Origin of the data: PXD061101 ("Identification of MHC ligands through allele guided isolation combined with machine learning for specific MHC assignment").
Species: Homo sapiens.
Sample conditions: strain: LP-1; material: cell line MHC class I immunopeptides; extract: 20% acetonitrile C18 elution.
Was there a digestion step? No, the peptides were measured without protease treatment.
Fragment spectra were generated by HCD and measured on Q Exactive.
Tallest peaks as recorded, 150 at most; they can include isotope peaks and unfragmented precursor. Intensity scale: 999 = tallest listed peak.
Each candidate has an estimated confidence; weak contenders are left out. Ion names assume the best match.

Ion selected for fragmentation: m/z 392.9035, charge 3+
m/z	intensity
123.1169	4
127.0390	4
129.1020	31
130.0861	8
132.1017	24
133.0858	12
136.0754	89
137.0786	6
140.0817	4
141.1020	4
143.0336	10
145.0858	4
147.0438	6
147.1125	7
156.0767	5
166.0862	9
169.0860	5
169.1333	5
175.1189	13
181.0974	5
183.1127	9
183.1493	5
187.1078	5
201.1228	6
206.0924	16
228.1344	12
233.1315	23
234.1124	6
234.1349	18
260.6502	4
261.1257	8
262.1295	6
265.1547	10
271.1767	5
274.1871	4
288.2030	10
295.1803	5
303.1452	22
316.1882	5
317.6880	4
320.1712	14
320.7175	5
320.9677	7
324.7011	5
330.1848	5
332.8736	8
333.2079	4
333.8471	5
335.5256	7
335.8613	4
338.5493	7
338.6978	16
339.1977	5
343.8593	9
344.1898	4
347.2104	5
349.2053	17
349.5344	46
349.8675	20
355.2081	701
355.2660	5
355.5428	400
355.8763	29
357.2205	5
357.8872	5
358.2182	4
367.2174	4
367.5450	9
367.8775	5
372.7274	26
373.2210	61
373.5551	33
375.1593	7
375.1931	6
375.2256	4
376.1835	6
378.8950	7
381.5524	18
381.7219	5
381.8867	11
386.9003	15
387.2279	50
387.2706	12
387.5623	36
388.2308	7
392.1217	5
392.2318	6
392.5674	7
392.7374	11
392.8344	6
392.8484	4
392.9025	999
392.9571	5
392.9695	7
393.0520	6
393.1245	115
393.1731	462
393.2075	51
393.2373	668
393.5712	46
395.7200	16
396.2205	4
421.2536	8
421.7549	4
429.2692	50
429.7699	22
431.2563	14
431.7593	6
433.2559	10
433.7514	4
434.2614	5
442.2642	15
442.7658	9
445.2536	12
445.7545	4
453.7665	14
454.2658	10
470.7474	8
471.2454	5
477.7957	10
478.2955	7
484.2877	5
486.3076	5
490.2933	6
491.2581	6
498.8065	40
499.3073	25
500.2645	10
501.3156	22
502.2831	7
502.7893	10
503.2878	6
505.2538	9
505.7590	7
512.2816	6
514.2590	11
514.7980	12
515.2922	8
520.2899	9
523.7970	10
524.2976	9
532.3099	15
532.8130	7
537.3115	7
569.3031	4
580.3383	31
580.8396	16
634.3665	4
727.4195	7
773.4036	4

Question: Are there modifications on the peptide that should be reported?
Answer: No reportable modification.

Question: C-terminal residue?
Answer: Leucine or isoleucine, i.e. L/I.

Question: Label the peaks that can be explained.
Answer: 132.1017 (y1), 136.0754 (imm(Y)), 137.0786 (imm(Y) 13C), 260.6502 (b4++), 271.1767 (y2-NH3), 288.2030 (y2), 303.1452 (b2-NH3), 320.1712 (b2), 330.1848 (b5-NH3++), 338.5493 (y8+++), 338.6978 (b5++), 339.1977 (b5++ 13C), 372.7274 (y6++), 386.9003 (precursor-H2O+++), 387.2279 (precursor-NH3+++), 387.2706 (y3), 387.5623 (precursor-NH3+++ 13C), 392.9025 (precursor+++), 395.7200 (b6++), 396.2205 (b6++ 13C), 429.2692 (y7++), 429.7699 (y7++ 13C), 433.2559 (b3), 434.2614 (b3 13C), 445.2536 (b7++), 445.7545 (b7++ 13C), 484.2877 (y4-NH3), 498.8065 (y8-NH3++), 499.3073 (y8-NH3++ 13C), 501.3156 (y4), 520.2899 (b4), 727.4195 (y6-NH3), 773.4036 (b6-NH3)

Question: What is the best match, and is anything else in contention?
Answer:
  YRISRNVRL, 0.99